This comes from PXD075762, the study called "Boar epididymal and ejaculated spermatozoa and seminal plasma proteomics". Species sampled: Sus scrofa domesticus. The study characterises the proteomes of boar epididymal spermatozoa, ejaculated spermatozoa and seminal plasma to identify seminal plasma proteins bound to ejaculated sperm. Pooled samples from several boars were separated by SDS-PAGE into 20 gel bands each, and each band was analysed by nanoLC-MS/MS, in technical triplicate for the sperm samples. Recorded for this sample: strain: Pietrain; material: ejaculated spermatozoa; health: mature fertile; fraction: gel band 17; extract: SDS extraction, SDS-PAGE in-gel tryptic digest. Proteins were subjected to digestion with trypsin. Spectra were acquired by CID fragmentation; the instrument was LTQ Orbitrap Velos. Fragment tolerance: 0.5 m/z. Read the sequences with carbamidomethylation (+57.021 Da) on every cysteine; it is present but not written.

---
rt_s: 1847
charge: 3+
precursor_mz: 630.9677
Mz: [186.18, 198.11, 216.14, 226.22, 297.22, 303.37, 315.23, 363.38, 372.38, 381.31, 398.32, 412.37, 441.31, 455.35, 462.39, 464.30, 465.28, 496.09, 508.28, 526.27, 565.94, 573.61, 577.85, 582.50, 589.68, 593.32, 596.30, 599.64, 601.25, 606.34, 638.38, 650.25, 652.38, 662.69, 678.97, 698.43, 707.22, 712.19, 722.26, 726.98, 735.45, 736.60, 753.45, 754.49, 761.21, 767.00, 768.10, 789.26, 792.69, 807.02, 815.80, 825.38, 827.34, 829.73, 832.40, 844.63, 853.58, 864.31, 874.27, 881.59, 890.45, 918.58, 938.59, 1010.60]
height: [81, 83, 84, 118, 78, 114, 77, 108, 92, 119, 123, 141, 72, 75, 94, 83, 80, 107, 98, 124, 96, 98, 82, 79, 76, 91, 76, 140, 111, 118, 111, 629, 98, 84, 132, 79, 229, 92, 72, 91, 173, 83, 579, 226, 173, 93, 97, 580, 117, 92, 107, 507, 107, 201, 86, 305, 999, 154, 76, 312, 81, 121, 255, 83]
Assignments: nothing assigned
Sequence: no confident match
Measured neutral mass: 1889.881 Da